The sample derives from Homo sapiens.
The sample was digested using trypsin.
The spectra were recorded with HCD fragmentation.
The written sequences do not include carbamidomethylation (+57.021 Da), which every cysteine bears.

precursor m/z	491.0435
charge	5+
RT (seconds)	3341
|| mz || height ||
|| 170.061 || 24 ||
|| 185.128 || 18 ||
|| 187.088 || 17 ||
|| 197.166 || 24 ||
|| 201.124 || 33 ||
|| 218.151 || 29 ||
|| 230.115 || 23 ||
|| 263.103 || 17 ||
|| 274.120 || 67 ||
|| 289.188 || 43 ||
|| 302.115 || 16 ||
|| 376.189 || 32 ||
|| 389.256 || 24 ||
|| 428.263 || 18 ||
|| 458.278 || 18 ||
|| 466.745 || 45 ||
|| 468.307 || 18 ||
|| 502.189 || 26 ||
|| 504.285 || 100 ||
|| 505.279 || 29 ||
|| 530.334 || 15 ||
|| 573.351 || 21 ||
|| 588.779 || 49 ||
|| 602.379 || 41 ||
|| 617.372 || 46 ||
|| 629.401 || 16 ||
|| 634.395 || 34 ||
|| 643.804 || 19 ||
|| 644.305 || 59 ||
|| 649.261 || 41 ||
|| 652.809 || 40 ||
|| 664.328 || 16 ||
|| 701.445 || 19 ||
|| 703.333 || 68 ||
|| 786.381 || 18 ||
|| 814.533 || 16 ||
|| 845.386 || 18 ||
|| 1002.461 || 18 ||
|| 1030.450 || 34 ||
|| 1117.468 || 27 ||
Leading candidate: KIFDLQDWTQEDERDKDAAK
Reliability: 90%
Modifications: none
Molecular formula: C106H163N29O38
Calculated mass: 2450.1714 Da
Error: +4.0 ppm
From protein: Succinate--CoA ligase [ADP-forming] subunit beta, mitochondrial (SUCLA2, Q9P2R7)
Residues: 287-306
Species: Homo sapiens
Neutral mass: 2450.181 Da
Order taken from the database: K1-F3, Q6-W8, E11-D12, E13-D17, A19-K20
What each peak is: 201.124 = y2-NH3 | 218.151 = y2 | 230.115 = TQ internal | 263.103 = FD internal | 274.120 = DW-CO internal | 289.188 = y3 | 302.115 = DW internal | 376.189 = IFD internal | 389.256 = b3 | 466.745 = y8++ | 504.285 = b4 | 588.779 = y10++ | 617.372 = b5 | 643.804 = y11-H2O++ | 652.809 = y11++ | 703.333 = y12++